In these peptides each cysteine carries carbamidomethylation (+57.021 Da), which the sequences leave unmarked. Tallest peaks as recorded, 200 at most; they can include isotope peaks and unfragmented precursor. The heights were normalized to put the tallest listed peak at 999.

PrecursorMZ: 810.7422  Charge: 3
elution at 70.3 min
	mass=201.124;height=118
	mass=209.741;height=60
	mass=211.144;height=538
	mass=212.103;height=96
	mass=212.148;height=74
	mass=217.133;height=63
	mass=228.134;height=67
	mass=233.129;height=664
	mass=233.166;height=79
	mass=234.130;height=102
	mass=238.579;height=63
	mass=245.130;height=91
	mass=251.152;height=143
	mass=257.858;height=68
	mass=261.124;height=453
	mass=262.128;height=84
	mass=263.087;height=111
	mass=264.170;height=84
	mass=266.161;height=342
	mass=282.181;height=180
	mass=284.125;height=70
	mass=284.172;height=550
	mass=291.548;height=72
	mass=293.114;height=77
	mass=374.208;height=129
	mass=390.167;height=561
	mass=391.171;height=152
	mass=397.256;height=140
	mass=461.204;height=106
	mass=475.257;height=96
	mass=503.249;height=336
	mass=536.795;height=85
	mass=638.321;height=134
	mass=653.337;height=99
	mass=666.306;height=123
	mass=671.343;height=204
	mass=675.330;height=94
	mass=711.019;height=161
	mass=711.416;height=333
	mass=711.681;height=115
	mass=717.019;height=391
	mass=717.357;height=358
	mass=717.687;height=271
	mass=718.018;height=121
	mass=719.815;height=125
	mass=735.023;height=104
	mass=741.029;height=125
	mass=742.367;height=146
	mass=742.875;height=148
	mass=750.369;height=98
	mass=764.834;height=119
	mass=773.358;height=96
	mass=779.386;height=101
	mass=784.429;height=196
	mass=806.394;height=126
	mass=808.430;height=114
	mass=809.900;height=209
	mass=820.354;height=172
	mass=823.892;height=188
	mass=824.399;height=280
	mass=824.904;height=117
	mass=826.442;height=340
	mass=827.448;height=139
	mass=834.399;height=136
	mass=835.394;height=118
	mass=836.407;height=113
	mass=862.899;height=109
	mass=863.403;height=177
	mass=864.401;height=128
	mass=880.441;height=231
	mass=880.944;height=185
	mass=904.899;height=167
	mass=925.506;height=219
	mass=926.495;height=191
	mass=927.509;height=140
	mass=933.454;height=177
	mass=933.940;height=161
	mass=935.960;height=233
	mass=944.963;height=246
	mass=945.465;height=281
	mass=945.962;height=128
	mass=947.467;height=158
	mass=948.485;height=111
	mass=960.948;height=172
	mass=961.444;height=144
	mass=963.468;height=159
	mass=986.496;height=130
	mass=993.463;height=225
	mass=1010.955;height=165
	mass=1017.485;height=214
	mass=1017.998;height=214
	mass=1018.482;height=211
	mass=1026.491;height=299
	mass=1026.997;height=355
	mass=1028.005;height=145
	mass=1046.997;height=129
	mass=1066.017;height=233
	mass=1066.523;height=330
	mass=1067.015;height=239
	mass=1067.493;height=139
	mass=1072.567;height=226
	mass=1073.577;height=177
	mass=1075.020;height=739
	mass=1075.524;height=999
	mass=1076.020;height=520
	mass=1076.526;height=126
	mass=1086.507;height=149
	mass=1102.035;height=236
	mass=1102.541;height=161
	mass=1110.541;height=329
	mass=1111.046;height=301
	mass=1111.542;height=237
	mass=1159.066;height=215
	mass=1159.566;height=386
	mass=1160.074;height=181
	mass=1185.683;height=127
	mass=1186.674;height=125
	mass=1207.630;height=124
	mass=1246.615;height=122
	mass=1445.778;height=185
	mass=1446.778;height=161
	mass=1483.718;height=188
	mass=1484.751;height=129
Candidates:
- IPAPYEIYPYLFDDSNILHK and a sodium ion in place of a proton (+21.982 Da), position not fixed by the fragments: strong, 90%
Protein: Larval hemolymph protein (Q0PKG4)
Protein's organism: Galleria mellonella
Neutral mass: 2429.205 Da
Interpreted peaks:
  284.172 y2 +HK
  397.256 y3 +L
  711.416 y6 +SNI
  826.442 y7 +D
  1483.718 y12
  742.367 y12 2+
  823.892 y13 2+ +Y
  880.441 y14 2+ +I
  944.963 y15 2+ +E
  1026.491 y16 2+ +Y
  1075.020 y17 2+ +P
  717.019 y17 3+
  1159.066 y19 2+ +PA
  211.144 b2 +IP
  282.181 b3 +A
  671.343 b6 +PYE
  784.429 b7 +I
  266.161 y2-H2O
  808.430 y7-H2O
  935.960 y15-H2O 2+
  1017.485 y16-H2O 2+
  1066.017 y17-H2O 2+
  1102.035 y18-NH3 2+
  264.170 b3-H2O
  653.337 b6-H2O
  374.208 internal IYP
  390.167 internal PYE
  461.204 internal APYE
  503.249 internal PYEI
  212.148 b2 isotope
  391.171 internal PYE isotope
  717.357 y17 3+ isotope
  717.687 y17 3+ 2nd isotope
  718.018 y17 3+ 3rd isotope
  742.875 y12 2+ isotope
  824.399 y13 2+ isotope
  824.904 y13 2+ 2nd isotope
  827.448 y7 isotope
  880.944 y14 2+ isotope
  945.465 y15 2+ isotope
  945.962 y15 2+ 2nd isotope
  1026.997 y16 2+ isotope
  1066.523 y17-H2O 2+ isotope
  1075.524 y17 2+ isotope
  1076.020 y17 2+ 2nd isotope
  1076.526 y17 2+ 3rd isotope
  1102.541 y18-NH3 2+ isotope
  1159.566 y19 2+ isotope
  1160.074 y19 2+ 2nd isotope

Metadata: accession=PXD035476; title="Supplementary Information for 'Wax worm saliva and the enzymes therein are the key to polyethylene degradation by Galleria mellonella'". Sampled organism(s): Galleria mellonella. Saliva diluted in Tris-Cl/NaCl/DTT/glycerol buffer; tryptic peptides separated on Easy-nLC 1000 with PepMap C18 (15 cm), 60 min gradient; Q Exactive HF, data-dependent top-15 HCD, positive mode; Sequest/Proteome Discoverer search. Conditions of this sample: material: saliva; time: larva; medium: beeswax. The sample was digested using trypsin. Mass spectrometer: Q Exactive HF.